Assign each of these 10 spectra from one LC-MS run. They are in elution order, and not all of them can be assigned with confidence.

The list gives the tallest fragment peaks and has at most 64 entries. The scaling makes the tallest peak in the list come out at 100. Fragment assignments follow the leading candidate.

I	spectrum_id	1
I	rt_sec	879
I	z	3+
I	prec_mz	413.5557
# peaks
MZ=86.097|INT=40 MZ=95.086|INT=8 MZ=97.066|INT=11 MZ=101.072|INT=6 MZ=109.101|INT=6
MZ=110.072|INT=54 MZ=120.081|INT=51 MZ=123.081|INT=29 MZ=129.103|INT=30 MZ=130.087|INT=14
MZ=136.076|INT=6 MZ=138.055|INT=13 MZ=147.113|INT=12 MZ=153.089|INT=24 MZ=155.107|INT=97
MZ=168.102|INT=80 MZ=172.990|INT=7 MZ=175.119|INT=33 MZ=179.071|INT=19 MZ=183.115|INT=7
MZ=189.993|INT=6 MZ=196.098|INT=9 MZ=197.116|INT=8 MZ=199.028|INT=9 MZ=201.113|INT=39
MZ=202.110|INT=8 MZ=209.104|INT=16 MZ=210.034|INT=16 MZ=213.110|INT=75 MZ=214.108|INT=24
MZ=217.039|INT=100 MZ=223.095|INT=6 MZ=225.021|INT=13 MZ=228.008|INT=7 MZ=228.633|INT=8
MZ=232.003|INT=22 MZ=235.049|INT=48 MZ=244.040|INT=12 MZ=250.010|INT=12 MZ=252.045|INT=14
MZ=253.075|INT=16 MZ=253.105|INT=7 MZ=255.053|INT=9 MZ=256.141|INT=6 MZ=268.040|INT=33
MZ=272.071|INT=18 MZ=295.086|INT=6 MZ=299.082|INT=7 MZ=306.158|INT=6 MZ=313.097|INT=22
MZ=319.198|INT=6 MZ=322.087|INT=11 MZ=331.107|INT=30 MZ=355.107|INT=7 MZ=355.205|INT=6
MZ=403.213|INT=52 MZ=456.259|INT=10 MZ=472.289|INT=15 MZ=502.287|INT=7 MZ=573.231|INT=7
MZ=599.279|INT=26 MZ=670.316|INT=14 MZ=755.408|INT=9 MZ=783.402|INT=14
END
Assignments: y1 147.11, y3 319.20, y4 456.26, y4++ 228.63, y7 755.41, b2 256.14, b3 355.21, b5 599.28, b6 670.32, b7 783.40, y1-H2O 129.10, y1-NH3 130.09, Imm-L/I 86.10, Imm-H 110.07
ID: [Formyl]-ARVEDALHATK (0.35)

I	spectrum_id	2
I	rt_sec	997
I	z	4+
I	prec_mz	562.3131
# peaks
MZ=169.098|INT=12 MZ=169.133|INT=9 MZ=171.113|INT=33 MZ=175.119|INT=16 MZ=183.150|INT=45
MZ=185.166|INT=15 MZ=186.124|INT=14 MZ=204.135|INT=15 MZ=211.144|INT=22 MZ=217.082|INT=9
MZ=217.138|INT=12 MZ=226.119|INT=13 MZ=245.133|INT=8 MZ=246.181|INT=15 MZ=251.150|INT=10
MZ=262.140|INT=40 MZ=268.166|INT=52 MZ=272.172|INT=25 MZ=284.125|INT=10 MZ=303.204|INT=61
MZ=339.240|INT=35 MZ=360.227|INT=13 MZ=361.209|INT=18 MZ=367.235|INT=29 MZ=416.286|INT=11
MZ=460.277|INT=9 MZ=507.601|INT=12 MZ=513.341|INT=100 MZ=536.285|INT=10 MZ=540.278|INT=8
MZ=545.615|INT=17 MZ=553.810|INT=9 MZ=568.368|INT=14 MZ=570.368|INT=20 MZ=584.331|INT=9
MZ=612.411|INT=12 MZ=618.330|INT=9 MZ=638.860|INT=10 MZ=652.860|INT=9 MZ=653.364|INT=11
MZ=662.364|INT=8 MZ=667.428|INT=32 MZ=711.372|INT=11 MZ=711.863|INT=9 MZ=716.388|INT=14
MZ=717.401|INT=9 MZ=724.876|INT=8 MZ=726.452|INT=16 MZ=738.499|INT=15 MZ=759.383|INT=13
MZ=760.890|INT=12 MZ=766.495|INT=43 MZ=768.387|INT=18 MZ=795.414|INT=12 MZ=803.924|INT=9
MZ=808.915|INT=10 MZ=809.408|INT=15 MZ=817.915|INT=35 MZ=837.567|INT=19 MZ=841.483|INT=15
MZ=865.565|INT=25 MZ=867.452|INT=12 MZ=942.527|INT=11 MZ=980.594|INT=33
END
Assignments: nothing assigned
ID: unknown

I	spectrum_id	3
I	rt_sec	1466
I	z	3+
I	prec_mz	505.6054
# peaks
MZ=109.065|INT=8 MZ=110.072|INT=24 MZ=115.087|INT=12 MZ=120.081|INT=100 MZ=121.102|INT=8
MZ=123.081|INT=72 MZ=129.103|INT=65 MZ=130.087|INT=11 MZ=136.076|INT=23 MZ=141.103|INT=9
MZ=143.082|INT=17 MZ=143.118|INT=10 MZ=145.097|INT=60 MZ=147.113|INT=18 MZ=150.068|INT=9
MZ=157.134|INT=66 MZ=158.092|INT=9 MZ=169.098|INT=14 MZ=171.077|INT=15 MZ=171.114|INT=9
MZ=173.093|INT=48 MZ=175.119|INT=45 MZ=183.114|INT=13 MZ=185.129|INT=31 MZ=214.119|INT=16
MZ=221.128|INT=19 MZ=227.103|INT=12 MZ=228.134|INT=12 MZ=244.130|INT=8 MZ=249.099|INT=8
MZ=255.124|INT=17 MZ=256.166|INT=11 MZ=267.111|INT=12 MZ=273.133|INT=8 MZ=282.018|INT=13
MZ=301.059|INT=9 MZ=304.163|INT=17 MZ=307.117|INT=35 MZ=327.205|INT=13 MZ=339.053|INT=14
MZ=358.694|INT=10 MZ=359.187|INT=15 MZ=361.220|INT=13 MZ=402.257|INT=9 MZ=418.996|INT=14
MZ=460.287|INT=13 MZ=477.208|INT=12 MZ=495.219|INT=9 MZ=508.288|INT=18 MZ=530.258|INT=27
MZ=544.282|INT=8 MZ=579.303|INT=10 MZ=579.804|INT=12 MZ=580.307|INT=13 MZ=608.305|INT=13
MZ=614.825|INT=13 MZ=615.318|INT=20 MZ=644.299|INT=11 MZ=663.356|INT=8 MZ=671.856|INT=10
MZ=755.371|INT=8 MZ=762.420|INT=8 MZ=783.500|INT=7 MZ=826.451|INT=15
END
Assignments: y1 175.12, y3 402.26, y6++ 359.19, y10++ 544.28, y11++ 579.80, y12++ 615.32, y13++ 671.86, b2 173.09, y1-NH3 158.09, y13-NH3++ 663.36, a2 145.10, AAA internal 214.12, AIA internal 256.17, AIAA internal 327.21, y11++ 13C 580.31
ID: TAIAAALADAEN[Deamidated]RAR (0.90)

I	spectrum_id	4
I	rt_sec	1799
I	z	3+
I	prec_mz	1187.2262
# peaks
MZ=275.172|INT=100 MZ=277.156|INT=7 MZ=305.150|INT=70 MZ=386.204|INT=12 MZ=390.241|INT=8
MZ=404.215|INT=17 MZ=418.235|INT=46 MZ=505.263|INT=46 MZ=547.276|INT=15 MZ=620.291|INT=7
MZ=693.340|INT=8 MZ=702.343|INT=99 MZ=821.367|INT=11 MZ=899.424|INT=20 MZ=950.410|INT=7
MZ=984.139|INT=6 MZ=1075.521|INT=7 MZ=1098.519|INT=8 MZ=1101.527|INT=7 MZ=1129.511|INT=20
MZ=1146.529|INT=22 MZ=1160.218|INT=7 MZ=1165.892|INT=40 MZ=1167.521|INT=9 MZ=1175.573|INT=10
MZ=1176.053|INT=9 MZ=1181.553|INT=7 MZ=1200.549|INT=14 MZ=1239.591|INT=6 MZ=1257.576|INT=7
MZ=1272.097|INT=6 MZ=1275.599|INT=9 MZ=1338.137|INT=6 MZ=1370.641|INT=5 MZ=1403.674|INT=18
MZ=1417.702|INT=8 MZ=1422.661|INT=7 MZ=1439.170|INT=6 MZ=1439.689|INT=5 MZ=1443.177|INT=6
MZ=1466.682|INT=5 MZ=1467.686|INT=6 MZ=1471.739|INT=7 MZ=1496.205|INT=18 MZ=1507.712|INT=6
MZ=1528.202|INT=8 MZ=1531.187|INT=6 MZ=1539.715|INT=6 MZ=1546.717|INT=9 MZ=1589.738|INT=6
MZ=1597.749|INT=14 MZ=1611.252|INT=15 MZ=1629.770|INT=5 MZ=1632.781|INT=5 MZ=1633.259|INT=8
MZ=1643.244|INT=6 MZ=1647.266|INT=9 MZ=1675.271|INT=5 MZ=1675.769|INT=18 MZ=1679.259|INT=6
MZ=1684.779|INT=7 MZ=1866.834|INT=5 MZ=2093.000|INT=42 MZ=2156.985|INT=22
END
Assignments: y3 275.17, y4 404.22, y5 505.26, y6 620.29, y8 821.37, y9 950.41, y11 1146.53, y13 1403.67, y13++ 702.34, y15 1589.74, y18 1866.83, b2 305.15, b3 418.24, b4 547.28, b12 1422.66, b20 2156.99, b21++ 1129.51, b28++ 1528.20, b30++ 1643.24, y4-H2O 386.20, y13-H2O++ 693.34, b13-CH4SO 1471.74, a2 277.16, a3 390.24, prec-CH4SO+++ 1165.89, prec-NH3+++ 1181.55
ID: [Formyl]-YLIEEGGIDRTM[Oxidation]ISAGGYADTRPVESNDTEAGK (0.90)

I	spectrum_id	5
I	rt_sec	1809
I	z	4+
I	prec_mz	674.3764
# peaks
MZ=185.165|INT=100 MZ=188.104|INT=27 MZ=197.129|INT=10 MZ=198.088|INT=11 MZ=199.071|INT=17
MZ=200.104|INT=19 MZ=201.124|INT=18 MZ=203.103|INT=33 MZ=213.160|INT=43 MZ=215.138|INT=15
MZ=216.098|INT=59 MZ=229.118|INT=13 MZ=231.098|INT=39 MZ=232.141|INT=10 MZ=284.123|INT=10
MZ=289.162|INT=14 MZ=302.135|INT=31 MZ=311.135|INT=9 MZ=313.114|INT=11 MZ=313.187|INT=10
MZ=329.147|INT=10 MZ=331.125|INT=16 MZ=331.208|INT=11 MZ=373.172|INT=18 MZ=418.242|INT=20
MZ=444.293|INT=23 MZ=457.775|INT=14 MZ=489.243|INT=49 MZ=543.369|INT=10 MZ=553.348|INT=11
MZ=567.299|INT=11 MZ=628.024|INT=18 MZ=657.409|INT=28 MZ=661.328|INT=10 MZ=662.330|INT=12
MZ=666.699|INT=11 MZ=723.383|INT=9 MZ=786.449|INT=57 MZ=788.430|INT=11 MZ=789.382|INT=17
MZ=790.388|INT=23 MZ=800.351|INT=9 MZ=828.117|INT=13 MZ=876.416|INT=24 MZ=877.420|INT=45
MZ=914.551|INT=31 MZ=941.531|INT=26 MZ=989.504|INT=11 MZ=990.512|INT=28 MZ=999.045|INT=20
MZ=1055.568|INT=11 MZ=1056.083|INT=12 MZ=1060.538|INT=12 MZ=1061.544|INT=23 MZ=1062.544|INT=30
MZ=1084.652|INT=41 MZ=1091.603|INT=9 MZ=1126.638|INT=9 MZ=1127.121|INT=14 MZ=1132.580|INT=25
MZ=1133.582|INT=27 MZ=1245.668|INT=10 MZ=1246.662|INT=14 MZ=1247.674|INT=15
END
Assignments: y2 232.14, y3 331.21, y4 444.29, y5 543.37, y6 657.41, y7 786.45, y8 914.55, y8++ 457.78, y10 1084.65, y17++ 941.53, y17+++ 628.02, y18++ 999.05, y23+++ 828.12, b2 213.16, a2 185.17, TEA-H2O internal 284.12, TEA internal 302.14, TEAA internal 373.17
ID: VLTEAAIN[Deamidated]GREDNLLGLKENVIVGR (0.95)

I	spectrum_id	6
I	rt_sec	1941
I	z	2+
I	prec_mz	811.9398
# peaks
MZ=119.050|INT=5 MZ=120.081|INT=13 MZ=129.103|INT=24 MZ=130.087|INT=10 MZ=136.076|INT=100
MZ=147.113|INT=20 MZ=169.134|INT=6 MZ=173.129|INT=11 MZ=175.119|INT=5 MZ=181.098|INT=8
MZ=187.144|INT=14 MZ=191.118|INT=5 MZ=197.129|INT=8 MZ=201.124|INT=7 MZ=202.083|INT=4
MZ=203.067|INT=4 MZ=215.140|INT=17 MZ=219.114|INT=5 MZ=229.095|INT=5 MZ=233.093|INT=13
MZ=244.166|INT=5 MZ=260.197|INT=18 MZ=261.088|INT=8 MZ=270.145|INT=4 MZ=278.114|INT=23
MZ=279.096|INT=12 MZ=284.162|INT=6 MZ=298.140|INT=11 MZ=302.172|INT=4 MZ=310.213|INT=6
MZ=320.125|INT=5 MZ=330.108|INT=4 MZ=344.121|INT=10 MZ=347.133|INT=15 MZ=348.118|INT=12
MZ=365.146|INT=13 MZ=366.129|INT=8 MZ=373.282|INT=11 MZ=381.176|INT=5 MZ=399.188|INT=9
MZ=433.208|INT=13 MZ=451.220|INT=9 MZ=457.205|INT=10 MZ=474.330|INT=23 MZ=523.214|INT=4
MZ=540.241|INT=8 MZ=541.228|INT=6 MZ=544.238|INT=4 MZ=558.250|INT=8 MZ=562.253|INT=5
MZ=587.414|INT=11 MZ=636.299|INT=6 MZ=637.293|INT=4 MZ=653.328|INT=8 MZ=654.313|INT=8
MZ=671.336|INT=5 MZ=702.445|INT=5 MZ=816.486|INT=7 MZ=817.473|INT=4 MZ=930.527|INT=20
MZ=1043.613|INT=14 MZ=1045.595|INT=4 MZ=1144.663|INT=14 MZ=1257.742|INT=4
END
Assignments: y1 147.11, y2 260.20, y3 373.28, y4 474.33, y5 587.41, y6 702.45, y7 816.49, y8 930.53, y9 1043.61, y10 1144.66, y11 1257.74, b2 278.11, b3 365.15, y1-H2O 129.10, y1-NH3 130.09, b2-NH3 261.09, b3-H2O 347.13, b3-NH3 348.12, b5-NH3 562.25, SL-CO internal 173.13, LT-CO internal 187.14, LT-H2O internal 197.13, SL internal 201.12, NS internal 202.08, LT internal 215.14, NN internal 229.10, SLT-H2O internal 284.16, SLT internal 302.17, NND internal 344.12, INND internal 457.21, Imm-Y 136.08
ID: YNSLTINNDITLLK via the M+1 peak (0.45); else YN[Deamidated]SLTINNDITLLK (0.30)

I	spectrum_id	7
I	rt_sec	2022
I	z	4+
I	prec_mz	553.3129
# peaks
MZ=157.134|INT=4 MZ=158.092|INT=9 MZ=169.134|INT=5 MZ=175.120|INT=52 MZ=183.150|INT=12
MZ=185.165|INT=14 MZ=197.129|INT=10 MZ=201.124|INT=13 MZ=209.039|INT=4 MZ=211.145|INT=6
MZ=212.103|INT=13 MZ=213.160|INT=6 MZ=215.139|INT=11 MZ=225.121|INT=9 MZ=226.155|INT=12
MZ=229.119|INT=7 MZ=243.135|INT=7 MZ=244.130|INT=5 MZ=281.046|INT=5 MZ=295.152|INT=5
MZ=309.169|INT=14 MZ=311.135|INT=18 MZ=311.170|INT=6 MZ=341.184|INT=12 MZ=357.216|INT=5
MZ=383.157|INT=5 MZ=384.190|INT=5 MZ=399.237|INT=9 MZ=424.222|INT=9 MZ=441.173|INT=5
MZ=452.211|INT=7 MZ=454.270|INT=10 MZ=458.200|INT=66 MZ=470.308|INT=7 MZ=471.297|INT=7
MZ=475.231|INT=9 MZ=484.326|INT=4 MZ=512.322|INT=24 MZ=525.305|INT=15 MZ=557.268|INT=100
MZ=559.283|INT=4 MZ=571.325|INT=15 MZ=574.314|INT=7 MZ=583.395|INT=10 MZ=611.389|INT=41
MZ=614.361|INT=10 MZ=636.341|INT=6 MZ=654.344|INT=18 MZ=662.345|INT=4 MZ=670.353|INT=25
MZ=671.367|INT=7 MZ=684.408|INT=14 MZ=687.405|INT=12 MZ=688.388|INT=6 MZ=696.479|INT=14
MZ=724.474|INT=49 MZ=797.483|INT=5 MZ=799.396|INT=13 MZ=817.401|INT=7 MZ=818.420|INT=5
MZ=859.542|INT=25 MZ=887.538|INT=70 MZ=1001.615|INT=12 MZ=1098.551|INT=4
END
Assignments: y1 175.12, y4 458.20, y5 557.27, y6 670.35, y7 799.40, y10 1098.55, y12++ 662.35, b3 399.24, b4 512.32, b5 611.39, b6 724.47, b7 887.54, b10++ 614.36, y1-NH3 158.09, y4-NH3 441.17, a4 484.33, a5 583.40, a6 696.48, a7 859.54, IV-CO internal 185.17, DL-CO internal 201.12, IV internal 213.16, IE-CO internal 215.14, PK internal 226.16, DL internal 229.12, IE internal 243.14, KD internal 244.13, PKD internal 341.18, KDL internal 357.22, VN[Ammonia-loss]AD internal 383.16, PKDL internal 454.27, PKDLA internal 525.31, PKDLAE internal 654.34
ID: RIEIVLYPKDLAEIVN[Ammonia-loss]ADR (0.70)

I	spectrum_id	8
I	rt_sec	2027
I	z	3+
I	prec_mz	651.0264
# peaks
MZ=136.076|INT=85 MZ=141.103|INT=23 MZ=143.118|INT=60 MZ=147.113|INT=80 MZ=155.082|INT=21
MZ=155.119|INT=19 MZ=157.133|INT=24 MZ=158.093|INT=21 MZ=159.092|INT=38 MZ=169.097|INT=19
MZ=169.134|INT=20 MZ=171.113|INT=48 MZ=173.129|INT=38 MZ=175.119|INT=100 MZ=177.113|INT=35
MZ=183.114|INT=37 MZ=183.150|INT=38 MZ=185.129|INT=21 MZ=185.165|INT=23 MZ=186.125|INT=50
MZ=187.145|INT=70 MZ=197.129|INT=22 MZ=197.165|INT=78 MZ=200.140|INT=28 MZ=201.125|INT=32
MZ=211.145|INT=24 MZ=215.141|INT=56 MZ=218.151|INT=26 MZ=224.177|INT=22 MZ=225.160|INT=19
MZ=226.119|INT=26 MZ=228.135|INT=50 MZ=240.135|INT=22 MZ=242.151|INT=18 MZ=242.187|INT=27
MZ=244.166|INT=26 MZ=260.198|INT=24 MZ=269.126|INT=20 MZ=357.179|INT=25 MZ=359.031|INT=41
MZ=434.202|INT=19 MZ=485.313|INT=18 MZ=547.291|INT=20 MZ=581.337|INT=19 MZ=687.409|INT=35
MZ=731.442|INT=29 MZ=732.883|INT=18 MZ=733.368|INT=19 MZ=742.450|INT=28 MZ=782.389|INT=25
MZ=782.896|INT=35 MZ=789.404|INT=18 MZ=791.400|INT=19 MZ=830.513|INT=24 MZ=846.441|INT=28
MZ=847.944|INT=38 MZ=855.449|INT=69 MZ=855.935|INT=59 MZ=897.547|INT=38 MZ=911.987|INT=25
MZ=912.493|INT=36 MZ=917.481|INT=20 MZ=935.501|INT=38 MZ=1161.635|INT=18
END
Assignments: y1 147.11, y2 218.15, y8 935.50, y10 1161.64, y10++ 581.34, y15++ 855.45, y16++ 911.99, b2 242.19, b5 547.29, y2-H2O 200.14, y2-NH3 201.13, y8-H2O 917.48, y15-H2O++ 846.44, b2-H2O 224.18, b2-NH3 225.16, y16++ 13C 912.49
ID: KISSMKDLLPILEQVAK + a calcium ion in place of two protons (+37.947 Da) (site open) (0.40)

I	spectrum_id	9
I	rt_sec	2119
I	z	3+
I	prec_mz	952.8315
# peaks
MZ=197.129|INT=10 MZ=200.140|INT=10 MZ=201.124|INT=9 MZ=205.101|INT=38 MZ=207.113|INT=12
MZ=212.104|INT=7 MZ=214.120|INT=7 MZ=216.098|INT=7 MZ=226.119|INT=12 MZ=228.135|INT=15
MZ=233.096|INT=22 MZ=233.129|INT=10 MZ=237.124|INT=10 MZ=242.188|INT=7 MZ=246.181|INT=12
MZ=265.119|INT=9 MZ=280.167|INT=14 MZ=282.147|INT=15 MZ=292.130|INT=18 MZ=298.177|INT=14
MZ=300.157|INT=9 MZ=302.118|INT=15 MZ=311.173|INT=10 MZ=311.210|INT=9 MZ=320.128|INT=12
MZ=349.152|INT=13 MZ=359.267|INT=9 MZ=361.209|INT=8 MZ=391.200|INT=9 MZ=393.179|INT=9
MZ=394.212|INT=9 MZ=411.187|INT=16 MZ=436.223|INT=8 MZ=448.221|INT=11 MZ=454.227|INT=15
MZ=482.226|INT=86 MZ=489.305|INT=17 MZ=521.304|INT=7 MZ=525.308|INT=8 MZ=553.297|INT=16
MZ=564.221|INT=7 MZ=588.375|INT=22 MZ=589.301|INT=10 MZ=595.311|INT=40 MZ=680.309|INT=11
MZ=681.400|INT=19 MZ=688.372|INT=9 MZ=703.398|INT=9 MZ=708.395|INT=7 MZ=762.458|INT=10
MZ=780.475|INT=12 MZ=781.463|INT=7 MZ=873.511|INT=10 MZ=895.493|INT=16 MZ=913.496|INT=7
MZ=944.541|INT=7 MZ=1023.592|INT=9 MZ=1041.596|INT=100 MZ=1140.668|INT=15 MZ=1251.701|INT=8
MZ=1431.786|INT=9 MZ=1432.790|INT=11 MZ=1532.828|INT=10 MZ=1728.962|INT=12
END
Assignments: y3 361.21, y4 489.31, y5 588.38, y6 703.40, y8 873.51, y9 944.54, y10 1041.60, y10++ 521.30, y11 1140.67, y13 1431.79, y14 1532.83, y16 1728.96, b2 233.10, b3 320.13, b6 680.31, y10-H2O 1023.59, y12-NH3 1251.70, y17-NH3++ 913.50, b3-H2O 302.12, b5-NH3 564.22, a2 205.10, a3 292.13, PV internal 197.13, IN-CO internal 200.14, VT internal 201.12, NP internal 212.10, NV internal 214.12, PAG internal 226.12, IN internal 228.14, TY-CO internal 237.12, TY internal 265.12, PVT-H2O internal 280.17, PVT internal 298.18, NPV internal 311.17, SFN internal 349.15, YIN internal 391.20, TYQ internal 393.18, SFNV internal 448.22, PAGIDV internal 553.30, PVTYQ internal 589.30, PVTYQV internal 688.37, y13 13C 1432.79
ID: TMSFNVGYINPVTYQVPAGIDVKVDK via the M+1 peak (0.98)

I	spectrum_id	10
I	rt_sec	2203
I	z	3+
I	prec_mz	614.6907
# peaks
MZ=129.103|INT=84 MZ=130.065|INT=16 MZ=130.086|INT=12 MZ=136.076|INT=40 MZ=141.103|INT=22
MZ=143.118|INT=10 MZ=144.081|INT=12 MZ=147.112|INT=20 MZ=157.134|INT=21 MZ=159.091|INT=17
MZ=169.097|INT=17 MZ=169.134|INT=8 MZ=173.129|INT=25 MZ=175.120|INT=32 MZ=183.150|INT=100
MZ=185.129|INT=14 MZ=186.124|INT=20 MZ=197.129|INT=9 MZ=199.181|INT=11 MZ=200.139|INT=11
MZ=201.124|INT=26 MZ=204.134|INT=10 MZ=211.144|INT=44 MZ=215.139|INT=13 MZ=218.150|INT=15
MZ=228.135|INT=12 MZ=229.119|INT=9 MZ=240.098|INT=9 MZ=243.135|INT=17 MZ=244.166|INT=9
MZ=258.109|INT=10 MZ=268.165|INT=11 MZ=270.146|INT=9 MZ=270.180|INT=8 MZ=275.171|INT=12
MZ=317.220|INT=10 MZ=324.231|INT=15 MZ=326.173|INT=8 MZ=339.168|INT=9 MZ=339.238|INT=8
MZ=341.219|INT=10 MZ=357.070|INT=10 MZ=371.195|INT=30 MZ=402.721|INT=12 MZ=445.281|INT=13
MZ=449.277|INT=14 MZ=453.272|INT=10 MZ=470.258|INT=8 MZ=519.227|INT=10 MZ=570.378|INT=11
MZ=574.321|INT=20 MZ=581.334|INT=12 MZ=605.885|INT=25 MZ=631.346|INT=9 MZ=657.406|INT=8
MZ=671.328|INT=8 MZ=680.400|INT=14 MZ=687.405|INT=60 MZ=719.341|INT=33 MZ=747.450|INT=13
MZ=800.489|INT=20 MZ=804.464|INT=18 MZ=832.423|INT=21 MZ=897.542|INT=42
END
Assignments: y1 147.11, y2 218.15, y3 317.22, y4 445.28, y5 574.32, y6 687.41, y7 800.49, y8 897.54, y8++ 449.28, b2 201.12, b6 719.34, b7 832.42, y1-H2O 129.10, y1-NH3 130.09, y2-H2O 200.14, b3-H2O 270.15, a2 173.13, LLP internal 324.23, LEQ internal 371.20, PILE internal 453.27, SMK[Carbamidomethyl]D internal 519.23, PILEQ internal 581.33, PILEQV internal 680.40
ID: ISSMK[Carbamidomethyl]DLLPILEQVAK (0.45); else ISSMKD[Carbamidomethyl]LLPILEQVAK (0.15); else ISSM[Carbamidomethyl]KDLLPILEQVAK (0.05); else [Carbamidomethyl]-ISSMKDLLPILEQVAK (0.05)

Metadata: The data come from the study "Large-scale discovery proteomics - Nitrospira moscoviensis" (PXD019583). The sample material stems from Nitrospira moscoviensis. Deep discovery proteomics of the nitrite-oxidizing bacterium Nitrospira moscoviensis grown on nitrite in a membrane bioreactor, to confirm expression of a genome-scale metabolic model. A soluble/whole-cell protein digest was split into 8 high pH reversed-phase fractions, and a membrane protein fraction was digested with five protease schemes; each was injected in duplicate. Sample details: strain: M-1; genome: NZ_CP011801.1; material: cells; medium: NOB mineral salts medium with nitrite; setting: membrane bioreactor, steady state; extract: membrane protein fraction (DDM solubilised). Digested with trypsin. Acquired on Q Exactive.